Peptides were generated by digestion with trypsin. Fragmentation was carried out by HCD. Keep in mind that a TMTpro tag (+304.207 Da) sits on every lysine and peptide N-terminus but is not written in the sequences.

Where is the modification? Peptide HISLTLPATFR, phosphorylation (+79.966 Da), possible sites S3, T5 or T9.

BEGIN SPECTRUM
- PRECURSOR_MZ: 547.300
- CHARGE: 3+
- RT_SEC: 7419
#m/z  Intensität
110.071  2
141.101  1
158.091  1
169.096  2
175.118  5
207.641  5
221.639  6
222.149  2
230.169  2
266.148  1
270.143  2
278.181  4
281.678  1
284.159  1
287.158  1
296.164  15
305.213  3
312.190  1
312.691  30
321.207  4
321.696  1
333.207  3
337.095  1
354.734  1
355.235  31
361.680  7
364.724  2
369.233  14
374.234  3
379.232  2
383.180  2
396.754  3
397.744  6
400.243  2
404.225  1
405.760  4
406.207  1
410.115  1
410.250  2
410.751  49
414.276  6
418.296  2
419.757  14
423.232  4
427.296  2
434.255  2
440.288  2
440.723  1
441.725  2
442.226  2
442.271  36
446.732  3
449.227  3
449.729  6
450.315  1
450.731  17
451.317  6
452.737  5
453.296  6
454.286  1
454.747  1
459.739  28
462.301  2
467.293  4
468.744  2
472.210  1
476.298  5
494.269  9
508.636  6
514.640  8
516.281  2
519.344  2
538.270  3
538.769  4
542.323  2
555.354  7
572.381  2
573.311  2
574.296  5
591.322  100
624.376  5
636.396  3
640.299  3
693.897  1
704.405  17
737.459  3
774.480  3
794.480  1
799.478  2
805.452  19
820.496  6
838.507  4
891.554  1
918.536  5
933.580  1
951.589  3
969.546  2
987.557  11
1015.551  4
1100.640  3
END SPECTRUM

So it is S3: HIS(+79.97)LTLPATFR. A fit to b3²⁺ at 361.680, y7 at 805.452 and y8 at 918.536 is obtained with S3 and not with T5. y5 at 591.322, y6 at 704.405 and y7 at 805.452: consistent with S3, not with T9.

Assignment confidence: 99%
Peak annotations: 110.071: imm(H); 141.101: internal PA-CO; 158.091: y1-NH3; 169.096: internal PA; 175.118: y1; 221.639: b1²⁺; 270.143: internal PAT; 278.181: b2²⁺; 287.158: y5-H2O²⁺; 296.164: y5²⁺; 305.213: intact tag; 312.190: internal TLP; 312.691: b3-H3PO4²⁺; 361.680: b3²⁺; 369.233: b4-H3PO4²⁺; 406.207: y3-NH3; 414.276: a1; 419.757: b5-H3PO4²⁺; 423.232: y3; 442.271: b1; 459.739: b5-H2O²⁺; 468.744: b5²⁺; 476.298: b6-H3PO4²⁺; 494.269: y4; 514.640: p-H3PO4³⁺; 516.281: b6-H2O²⁺; 555.354: b2; 573.311: y5-H2O; 574.296: y5-NH3; 591.322: y5; 624.376: b3-H3PO4; 704.405: y6; 737.459: b4-H3PO4; 805.452: y7; 838.507: b5-H3PO4; 918.536: y8; 951.589: b6-H3PO4; 987.557: y9-H3PO4; 1100.640: y10-H3PO4